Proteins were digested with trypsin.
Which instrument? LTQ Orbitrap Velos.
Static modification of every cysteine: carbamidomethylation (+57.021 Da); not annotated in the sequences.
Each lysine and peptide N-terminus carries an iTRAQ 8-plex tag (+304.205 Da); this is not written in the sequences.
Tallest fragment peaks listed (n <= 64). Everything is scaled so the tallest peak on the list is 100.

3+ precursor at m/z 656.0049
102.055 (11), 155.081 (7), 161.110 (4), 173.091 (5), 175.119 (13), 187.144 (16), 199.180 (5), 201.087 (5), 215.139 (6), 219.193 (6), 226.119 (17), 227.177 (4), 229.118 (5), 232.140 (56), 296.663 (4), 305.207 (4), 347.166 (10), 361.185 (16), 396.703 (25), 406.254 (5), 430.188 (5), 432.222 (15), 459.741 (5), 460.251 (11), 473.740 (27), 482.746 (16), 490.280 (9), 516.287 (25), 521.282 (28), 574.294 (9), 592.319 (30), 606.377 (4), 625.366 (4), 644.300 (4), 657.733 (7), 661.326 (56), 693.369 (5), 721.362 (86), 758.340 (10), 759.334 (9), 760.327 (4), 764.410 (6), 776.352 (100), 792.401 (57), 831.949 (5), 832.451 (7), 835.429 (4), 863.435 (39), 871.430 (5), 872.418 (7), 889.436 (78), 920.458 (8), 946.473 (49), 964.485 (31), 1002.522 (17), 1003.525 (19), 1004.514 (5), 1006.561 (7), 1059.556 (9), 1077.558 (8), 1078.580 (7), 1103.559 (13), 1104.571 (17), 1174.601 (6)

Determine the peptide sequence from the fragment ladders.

The precursor appears at m/z 656.0049 with charge 3+; its neutral mass is 1964.993 Da.

From the C-terminus, the y series, with water plus one proton (19.018) as its origin:
y1 175.119: +156.101 = R
y2 232.140: +57.021 = G
y3 347.166: +115.026 = D
y4 460.251: +113.085 = L/I
y5 574.294: +114.043 = N
y6 661.326: +87.032 = S
y7 776.352: +115.026 = D
y8 889.436: +113.084 = L/I
y9 1002.522: +113.086 = L/I
y10 1103.559: +101.037 = T
y11 1174.601: +71.042 = A
Mass difference, last y ion to MH+: 791.40 = a gap, not read here

b series, read from the N-terminus, beginning at a proton (1.007):
b1 406.254: +405.247 = T with the terminal +304.21
b2 521.282: +115.028 = D
b3 592.319: +71.037 = A
b4 721.362: +129.043 = E
b5 792.401: +71.039 = A
b6 863.435: +71.034 = A
b7 964.485: +101.050 = T
b8 1077.558: +113.073 = L/I

It matches TDAEAATLLDSNIDGR, which is 1964.996 Da by calculation. Note that the steps do not separate L from I.

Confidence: confident
Assigned peaks: [(175.12, "y1"), (232.14, "y2"), (347.17, "y3"), (460.25, "y4"), (574.29, "y5"), (661.33, "y6"), (776.35, "y7"), (889.44, "y8"), (1002.52, "y9"), (1103.56, "y10"), (1174.60, "y11"), (406.25, "b1"), (521.28, "b2"), (592.32, "b3"), (721.36, "b4"), (792.40, "b5"), (863.44, "b6"), (964.49, "b7"), (1077.56, "b8"), (644.30, "y6-NH3"), (758.34, "y7-H2O"), (759.33, "y7-NH3"), (871.43, "y8-H2O"), (872.42, "y8-NH3"), (946.47, "b7-H2O"), (1059.56, "b8-H2O"), (693.37, "a4"), (764.41, "a5"), (155.08, "AT-H2O internal"), (173.09, "AT internal"), (187.14, "TL-CO internal"), (201.09, "AE internal"), (215.14, "TL internal"), (229.12, "LD internal"), (430.19, "LDSN internal"), (102.06, "immonium E"), (1003.53, "y9 M+1"), (1104.57, "y10 M+1")]